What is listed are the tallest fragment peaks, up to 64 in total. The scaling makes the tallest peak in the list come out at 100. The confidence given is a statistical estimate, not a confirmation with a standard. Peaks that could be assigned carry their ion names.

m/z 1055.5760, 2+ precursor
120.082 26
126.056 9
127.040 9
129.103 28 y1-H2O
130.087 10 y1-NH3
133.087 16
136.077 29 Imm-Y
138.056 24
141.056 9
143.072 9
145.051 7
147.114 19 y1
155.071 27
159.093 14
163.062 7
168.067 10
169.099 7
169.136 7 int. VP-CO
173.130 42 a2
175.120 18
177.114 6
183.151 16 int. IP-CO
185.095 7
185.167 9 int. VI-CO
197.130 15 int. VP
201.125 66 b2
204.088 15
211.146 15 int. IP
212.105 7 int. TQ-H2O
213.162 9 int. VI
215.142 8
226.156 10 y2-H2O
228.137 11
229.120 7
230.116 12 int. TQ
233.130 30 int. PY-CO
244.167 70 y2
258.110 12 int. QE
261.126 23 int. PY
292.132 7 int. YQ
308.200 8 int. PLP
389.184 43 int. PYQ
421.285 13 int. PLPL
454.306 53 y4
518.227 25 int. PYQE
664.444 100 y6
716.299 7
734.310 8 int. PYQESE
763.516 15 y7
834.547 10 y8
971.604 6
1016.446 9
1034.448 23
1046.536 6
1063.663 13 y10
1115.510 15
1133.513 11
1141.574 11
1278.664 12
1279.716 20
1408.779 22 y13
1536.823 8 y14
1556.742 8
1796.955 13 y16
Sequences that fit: {"TVIPYQESETQAVPLPLPK": "secure, 99%"}
Mods: none
Error: +0.8 ppm
Observed mass: 2109.137 Da
Residues whose order the peaks leave open: T1-V2, P4-Y5, E7-E9, T10-Q11, P14-L15, P16-L17

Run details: Sample: Homo sapiens. Experimental condition: strain: Jurkat clone E6-1; material: cells; medium: RPMI-1640 with 10% FBS. Digested with trypsin. Instrument used: Q Exactive. The software merged each recognised isotope cluster into one peak at charge 1.